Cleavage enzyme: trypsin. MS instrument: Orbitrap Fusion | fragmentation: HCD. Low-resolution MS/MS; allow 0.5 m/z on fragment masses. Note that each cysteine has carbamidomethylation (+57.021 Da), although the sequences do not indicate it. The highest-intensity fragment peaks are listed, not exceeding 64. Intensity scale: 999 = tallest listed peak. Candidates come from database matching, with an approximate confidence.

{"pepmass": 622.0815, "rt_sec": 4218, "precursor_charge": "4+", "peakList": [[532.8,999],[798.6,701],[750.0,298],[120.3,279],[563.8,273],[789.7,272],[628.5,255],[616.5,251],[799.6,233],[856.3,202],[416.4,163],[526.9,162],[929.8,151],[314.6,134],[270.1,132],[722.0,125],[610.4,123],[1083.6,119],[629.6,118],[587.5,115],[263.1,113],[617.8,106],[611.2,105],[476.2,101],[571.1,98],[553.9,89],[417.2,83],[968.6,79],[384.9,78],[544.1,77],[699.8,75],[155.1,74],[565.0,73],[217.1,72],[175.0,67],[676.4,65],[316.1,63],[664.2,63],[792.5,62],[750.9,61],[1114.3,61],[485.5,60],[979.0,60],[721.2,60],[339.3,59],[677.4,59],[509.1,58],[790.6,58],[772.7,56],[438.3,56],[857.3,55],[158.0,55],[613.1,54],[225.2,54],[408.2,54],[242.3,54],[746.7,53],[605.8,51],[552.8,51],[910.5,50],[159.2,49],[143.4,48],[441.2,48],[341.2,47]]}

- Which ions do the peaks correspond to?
  y3 416.4
y10++ 563.8
y12++ 664.2
y14++ 750.0
y15++ 798.6
y15+++ 532.8
y16++ 856.3
y18++ 979.0
b3 270.1
b4 341.2
y15-H2O++ 789.7
a3 242.3
y16+++ or b12-H2O++ 571.1
b7-H2O or y5-H2O 610.4
y5 or b7 628.5
y17++ or b19++ 929.8
precursor-H2O++++ 617.8
Imm-F 120.3

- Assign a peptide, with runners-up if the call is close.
  LGVATSVFDPGDSLGGLRDPDLKR
Match probability: 0.99
Other candidates: none in contention

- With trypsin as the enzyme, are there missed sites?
  Missed sites: 2, after R18 and K23.

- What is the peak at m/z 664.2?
  m/z 664.2 is assigned as y12++, that is, the last 12 residues (SLGGLRDPDLKR), charge 2+.